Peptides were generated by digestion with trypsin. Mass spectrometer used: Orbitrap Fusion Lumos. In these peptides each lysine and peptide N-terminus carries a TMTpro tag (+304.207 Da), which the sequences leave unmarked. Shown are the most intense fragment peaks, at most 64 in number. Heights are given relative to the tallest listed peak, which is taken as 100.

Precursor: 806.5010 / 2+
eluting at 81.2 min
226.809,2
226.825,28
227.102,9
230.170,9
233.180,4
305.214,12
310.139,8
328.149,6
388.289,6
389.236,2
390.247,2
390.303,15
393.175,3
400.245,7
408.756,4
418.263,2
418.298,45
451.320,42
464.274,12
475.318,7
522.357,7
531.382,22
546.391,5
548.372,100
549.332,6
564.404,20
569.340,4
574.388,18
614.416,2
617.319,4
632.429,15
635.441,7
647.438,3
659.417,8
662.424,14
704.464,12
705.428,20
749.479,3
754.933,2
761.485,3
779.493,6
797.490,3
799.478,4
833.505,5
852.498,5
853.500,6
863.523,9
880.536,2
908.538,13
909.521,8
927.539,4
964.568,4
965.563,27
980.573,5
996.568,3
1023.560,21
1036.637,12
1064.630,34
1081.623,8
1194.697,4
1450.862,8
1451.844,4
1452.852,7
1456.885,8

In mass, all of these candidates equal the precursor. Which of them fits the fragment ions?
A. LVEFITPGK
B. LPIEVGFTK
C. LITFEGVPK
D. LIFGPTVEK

Choice C (LITFEGVPK).

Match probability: 0.99
Fragment assignments: cleaved tag (305.214), a1 (390.303), b1 (418.298), y1 (451.320), b2 (531.382), y2 (548.372), b3-18 (614.416), b3 (632.429), y3 (647.438), y4 (704.464), b4-18 (761.485), b4 (779.493), p-18^2+ (797.490), y5 (833.505), b5 (908.538), b6 (965.563), y6 (980.573), a7 (1036.637), b7 (1064.630), y7 (1081.623), y8 (1194.697)
Looks chimeric with: IGVMFGNPETTTGGNALK/3 at m/z 805.78, with b2 (475.318), y2 (564.404), b3 (574.388), y3 (635.441), b4 (705.428), y4 (749.479), b5 (852.498), y6 (863.523), b6 (909.521), y7 (964.568), b7 (1023.560)